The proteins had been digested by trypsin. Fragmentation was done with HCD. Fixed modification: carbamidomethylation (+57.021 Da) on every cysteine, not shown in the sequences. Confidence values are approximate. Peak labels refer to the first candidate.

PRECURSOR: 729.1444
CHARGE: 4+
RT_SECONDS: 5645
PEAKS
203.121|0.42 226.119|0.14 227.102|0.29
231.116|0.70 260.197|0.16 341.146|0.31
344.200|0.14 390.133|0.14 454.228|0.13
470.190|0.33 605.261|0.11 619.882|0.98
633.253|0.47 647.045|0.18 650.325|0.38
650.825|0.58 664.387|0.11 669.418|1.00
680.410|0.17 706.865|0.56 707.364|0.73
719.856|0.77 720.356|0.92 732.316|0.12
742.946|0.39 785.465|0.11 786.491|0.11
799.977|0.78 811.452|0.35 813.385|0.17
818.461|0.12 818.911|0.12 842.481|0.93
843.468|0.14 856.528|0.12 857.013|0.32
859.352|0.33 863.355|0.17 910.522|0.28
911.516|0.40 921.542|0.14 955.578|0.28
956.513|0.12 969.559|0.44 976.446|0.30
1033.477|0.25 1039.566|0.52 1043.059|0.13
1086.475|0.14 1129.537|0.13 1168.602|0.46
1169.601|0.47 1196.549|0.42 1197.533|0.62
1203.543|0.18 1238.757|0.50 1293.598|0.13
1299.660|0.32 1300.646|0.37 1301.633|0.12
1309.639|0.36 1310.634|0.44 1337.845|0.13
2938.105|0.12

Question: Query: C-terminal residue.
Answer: K = lysine.

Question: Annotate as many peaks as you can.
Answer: 260.20 = y2 +LK, 785.47 = y7, 842.48 = y8 +G, 955.58 = y9 +I, 1238.76 = y12 +GLL, 619.88 = y12++, 1337.85 = y13 +V, 669.42 = y13++, 742.95 = y14++ +F, 799.98 = y15++ +N, 856.53 = y16++ +I, 969.56 = y18++ +PE, 231.12 = b2 +VM, 344.20 = b3 +I, 813.39 = b7, 976.45 = b8 +Y, 203.12 = a2, 341.15 = PQD internal, 454.23 = IPQD internal, 470.19 = PQDE internal, 633.25 = PQDEY internal

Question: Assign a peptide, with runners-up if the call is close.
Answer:
1) VMIPQDEYPEINFVGLLIGPRGNTLK (confidence 99%)

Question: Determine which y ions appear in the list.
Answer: y2, y7, y8, y9, y12, y13, y14, y15, y16 and y18.